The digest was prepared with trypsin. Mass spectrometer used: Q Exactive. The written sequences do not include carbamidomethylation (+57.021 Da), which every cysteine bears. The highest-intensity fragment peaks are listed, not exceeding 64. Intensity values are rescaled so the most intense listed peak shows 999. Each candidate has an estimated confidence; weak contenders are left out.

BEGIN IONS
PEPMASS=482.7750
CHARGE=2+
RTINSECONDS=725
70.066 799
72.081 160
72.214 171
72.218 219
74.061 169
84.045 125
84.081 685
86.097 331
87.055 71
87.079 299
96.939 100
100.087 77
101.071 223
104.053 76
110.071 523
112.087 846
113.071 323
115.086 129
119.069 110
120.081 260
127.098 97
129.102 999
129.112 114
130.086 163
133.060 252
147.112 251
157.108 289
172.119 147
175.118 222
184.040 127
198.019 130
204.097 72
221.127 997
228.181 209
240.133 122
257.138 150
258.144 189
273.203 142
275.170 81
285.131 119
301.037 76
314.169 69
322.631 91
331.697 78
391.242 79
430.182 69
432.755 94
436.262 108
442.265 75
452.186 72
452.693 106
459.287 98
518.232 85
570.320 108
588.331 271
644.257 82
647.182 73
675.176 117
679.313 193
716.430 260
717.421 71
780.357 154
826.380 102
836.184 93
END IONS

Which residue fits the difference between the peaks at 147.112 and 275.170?
Difference 128.058, in line with glutamine (Q) (residue mass 128.059).

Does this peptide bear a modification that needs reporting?
No modification to report.

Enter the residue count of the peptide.
Its length is 8 residues.

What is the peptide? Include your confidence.
- TFKEALQK - 99%

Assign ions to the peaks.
{"147.11": "y1+ +K", "275.17": "y2+ +Q", "459.29": "y4+ +AL", "588.33": "y5+ +E", "716.43": "y6+ +K", "129.10": "y1-H2O+", "130.09": "y1-NH3+", "258.14": "y2-NH3+", "442.27": "y4-NH3+", "570.32": "y5-H2O+", "74.06": "a1+", "221.13": "a2+", "314.17": "int(EAL)", "84.05": "imm E-H2O", "84.08": "imm K-NH3", "86.10": "imm L/I", "101.07": "imm Q", "120.08": "imm F"}

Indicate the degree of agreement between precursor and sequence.
Theory gives m/z 482.7767; the error is then -3.6 ppm.

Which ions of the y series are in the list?
y1, y2, y4, y5 and y6.

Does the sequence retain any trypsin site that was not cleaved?
missed=1; after K3.

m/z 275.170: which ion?
m/z 275.170 = y2+; the last 2 residues (QK), charge 1+.